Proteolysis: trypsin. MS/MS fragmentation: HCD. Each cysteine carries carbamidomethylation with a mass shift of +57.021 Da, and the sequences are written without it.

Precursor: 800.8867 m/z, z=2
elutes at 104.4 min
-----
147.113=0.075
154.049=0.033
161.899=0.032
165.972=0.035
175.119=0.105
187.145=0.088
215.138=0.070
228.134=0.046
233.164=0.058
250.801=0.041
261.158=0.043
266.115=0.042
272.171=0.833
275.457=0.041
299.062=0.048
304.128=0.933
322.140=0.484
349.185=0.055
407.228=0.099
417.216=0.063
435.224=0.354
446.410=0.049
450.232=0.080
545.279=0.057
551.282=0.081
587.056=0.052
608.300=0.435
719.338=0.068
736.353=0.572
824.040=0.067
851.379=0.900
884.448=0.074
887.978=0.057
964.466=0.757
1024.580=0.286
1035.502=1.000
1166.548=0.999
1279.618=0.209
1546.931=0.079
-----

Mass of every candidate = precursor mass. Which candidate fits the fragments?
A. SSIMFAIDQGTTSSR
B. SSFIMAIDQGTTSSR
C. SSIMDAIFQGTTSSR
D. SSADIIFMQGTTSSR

B (SSFIMAIDQGTTSSR).

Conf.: 0.99
Peak labels: 1035.50 -> y10 | 1166.55 -> y11 | 304.13 -> b3-H2O | 851.38 -> y8 | 964.47 -> y9 | 736.35 -> y7 | 322.14 -> b3 | 608.30 -> y6 | 435.22 -> b4 | 1279.62 -> y12 | 175.12 -> y1 | 407.23 -> a4 | 551.28 -> y5 | 450.23 -> y4 | 719.34 -> y7-NH3 | 417.22 -> b4-H2O | 233.16 -> int FI-CO | 349.19 -> y3 | 261.16 -> int FI